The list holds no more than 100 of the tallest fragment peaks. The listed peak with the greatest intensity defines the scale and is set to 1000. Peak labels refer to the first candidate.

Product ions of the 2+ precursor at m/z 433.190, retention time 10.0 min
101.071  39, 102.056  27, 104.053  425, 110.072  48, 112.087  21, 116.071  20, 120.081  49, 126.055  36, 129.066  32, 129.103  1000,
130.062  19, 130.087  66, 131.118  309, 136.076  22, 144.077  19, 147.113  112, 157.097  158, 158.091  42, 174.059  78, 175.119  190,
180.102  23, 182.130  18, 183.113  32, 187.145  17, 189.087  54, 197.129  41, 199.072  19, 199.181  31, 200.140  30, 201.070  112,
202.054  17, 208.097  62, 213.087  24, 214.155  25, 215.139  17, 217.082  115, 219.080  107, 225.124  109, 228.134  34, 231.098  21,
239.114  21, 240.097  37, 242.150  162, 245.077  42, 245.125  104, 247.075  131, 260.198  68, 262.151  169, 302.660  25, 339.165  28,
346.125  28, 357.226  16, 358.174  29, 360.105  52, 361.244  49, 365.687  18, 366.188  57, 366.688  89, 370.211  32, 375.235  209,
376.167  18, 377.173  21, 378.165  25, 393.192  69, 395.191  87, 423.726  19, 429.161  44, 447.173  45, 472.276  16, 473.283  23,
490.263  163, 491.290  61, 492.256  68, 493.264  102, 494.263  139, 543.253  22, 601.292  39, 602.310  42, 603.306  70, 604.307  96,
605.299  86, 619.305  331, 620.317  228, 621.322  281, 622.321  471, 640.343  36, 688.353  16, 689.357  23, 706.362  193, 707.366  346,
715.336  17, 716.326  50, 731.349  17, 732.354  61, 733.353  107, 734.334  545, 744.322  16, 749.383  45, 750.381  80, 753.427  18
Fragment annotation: 175.12 y1 +R; 262.15 y2 +S; 375.24 y3 +I; 490.26 y4 +D; 619.31 y5 +E; 734.33 y6 +D; 247.08 b2 +MD; 158.09 y1-NH3; 245.13 y2-NH3; 357.23 y3-H2O; 601.29 y5-H2O; 716.33 y6-H2O; 219.08 a2; 360.11 int DED; 102.06 imm(E); 104.05 imm(M); 112.09 imm(R-NH3)
Potential peptides:
#1 MDEDISR [0.99]
Calculated mass: 864.3647 Da | Explained intensity: 29% | Bond coverage: 6 of 6 | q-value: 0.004 | Species: Plasmodium falciparum | Measured neutral mass: 864.365 Da | Order not fixed by the main ion series: none

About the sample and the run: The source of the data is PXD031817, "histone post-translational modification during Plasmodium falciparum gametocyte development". The sample originates from Plasmodium falciparum 3D7. The digest was prepared with trypsin. Mass spectrometer used: Q Exactive Plus.